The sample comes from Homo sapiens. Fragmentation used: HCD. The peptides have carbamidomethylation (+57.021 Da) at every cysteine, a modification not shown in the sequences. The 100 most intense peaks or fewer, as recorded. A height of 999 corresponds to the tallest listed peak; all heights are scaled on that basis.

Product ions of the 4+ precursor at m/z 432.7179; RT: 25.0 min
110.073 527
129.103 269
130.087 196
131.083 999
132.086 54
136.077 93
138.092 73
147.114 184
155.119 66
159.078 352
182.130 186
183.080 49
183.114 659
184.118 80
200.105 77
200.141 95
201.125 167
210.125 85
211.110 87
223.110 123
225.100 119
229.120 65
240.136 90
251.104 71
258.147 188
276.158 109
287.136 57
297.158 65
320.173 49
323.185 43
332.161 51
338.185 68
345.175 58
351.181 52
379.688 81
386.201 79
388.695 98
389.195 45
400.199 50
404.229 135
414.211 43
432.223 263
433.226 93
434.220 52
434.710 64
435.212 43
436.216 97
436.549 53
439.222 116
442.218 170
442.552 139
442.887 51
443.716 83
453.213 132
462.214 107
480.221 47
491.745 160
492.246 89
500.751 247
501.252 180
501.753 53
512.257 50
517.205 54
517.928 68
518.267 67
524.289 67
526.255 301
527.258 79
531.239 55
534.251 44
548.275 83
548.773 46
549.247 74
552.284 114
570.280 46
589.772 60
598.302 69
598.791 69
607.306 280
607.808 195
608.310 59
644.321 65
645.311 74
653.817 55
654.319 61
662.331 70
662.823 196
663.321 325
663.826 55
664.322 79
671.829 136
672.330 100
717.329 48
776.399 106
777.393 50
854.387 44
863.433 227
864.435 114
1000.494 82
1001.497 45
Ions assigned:
147.114 → y1
276.158 → y2
439.222 → y3
526.255 → y4
663.321 → y5
332.161 → y5^2
776.399 → y6
863.433 → y7
1000.494 → y8
500.751 → y8^2
607.306 → y11^2
671.829 → y12^2
159.078 → b2
287.136 → b3
129.103 → y1-H2O
130.087 → y1-NH3
258.147 → y2-H2O
211.110 → y3-H2O^2
491.745 → y8-H2O^2
570.280 → y10-NH3^2
598.302 → y11-H2O^2
598.791 → y11-NH3^2
662.823 → y12-H2O^2
131.083 → a2
183.114 → internal SL-H2O
200.105 → internal AQ
201.125 → internal SL
223.110 → internal SY-CO
225.100 → internal HS
229.120 → internal VE
251.104 → internal SY
320.173 → internal HSL-H2O
338.185 → internal HSL
351.181 → internal GGVH
501.252 → internal LHSY
517.205 → internal HSYE
110.073 → Imm-H
136.077 → Imm-Y
132.086 → a2 isotope
184.118 → internal SL-H2O isotope
492.246 → y8-H2O^2 isotope
527.258 → y4 isotope
607.808 → y11^2 isotope
608.310 → y11^2 2nd isotope
664.322 → y5 isotope
672.330 → y12^2 isotope
864.435 → y7 isotope
1001.497 → y8 isotope
Peptide candidates:
1. SAQVEGGVHSLHSYEK - 99%
PTMs: none | Calculated monoisotopic mass: 1726.8275 Da | Share of listed intensity explained: 67% | Protein: Inosine-5'-monophosphate dehydrogenase 2 (IMPDH2, P12268) | Position in protein: 496-511 | Precursor neutral mass: 1726.842 Da | Order not fixed by the main ion series: S1-A2, G6-V8